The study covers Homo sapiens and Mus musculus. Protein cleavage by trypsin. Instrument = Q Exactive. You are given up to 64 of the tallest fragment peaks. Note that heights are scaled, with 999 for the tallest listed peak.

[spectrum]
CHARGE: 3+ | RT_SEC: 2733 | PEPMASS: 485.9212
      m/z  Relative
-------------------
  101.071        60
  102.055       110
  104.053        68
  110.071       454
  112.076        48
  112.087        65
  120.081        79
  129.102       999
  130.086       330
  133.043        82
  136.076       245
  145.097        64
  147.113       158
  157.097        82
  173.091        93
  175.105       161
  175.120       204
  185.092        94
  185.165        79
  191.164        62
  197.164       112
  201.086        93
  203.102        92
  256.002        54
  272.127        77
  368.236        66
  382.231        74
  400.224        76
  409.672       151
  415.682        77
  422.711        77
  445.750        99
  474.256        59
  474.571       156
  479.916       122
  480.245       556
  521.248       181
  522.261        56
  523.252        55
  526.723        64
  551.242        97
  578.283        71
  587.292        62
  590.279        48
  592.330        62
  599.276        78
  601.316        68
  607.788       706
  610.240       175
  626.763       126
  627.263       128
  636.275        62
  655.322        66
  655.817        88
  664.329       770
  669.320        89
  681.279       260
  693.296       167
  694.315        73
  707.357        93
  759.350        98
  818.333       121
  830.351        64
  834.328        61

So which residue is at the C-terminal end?
Arginine (R).

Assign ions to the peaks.
104.053 -> imm(M) | 110.071 -> imm(H) | 112.087 -> imm(R-NH3) | 175.120 -> y1+ | 382.231 -> b6++ | 415.682 -> y7++ | 479.916 -> p-H2O+++ | 480.245 -> p-NH3+++ | 521.248 -> y4+ | 551.242 -> y9++ | 599.276 -> y10-NH3++ | 607.788 -> y10++ | 636.275 -> y5+ | 655.322 -> y11-H2O++ | 655.817 -> y11-NH3++ | 664.329 -> y11++ | 693.296 -> y6+ | 830.351 -> y7+

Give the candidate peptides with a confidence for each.
KIIRDHGDMTNR
Confidence: secure, 99%
Runners-up: nothing close

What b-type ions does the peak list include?
b6.

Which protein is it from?
Pre-mRNA-processing-splicing factor 8 (PRPF8, Q6P2Q9, Homo sapiens), residues 68 to 79 (not unique: other genes encoding it, 1).

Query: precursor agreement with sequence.
The calculated m/z comes out at 485.9210, for an error of +0.4 ppm.